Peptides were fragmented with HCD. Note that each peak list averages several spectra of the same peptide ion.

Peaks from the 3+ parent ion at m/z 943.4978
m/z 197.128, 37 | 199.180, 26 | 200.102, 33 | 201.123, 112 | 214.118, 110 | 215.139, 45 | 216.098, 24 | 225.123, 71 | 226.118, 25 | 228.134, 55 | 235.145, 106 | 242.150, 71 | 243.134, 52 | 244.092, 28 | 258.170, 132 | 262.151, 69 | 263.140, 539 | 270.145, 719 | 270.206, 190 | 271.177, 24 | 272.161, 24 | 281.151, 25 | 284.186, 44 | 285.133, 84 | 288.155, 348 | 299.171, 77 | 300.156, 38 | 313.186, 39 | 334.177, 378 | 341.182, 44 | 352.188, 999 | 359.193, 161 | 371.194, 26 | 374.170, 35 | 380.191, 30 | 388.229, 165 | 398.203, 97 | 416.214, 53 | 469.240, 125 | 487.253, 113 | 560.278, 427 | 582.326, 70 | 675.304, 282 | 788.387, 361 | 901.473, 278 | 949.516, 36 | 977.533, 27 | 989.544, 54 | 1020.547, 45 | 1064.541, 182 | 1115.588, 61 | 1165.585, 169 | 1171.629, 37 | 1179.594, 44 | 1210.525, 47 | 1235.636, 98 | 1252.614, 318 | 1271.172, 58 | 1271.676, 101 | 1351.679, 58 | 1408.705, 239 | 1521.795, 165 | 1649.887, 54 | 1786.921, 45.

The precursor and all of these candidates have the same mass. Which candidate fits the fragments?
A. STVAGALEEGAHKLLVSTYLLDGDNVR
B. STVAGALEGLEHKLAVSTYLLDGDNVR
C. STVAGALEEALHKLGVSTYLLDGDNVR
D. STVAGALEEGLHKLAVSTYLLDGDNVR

C = STVAGALEEALHKLGVSTYLLDGDNVR. Count the b and y ions that match: 16 for A, 16 for B, 21 for C and 16 for D.

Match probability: 99%
Ion assignments: y3 at 388.229, y5 at 560.278, y6 at 675.304, y7 at 788.387, y8 at 901.473, y9 at 1064.541, y10 at 1165.585, y11 at 1252.614, y12 at 1351.679, y13 at 1408.705, y14 at 1521.795, y15 at 1649.887, y16 at 1786.921, y21(2+) at 1171.629, y23(2+) at 1235.636, y24(2+) at 1271.172, b3 at 288.155, b4 at 359.193, b5 at 416.214, b6 at 487.253, b12 at 1179.594, y18-NH3(2+) at 977.533, b3-H2O at 270.145, b4-H2O at 341.182, b5-H2O at 398.203, b6-H2O at 469.240, b7-H2O at 582.326, int(AGA) at 200.102, int(TV) at 201.123, int(NV) at 214.118, int(LE-CO) at 215.139, int(LE-H2O) at 225.123, int(VAG) at 228.134, int(GAL) at 242.150, int(LE) at 243.134, int(TVA) at 272.161, int(VAGA) at 299.171, int(AGAL) at 313.186, int(GALE) at 371.194, y24(2+) M+1 at 1271.676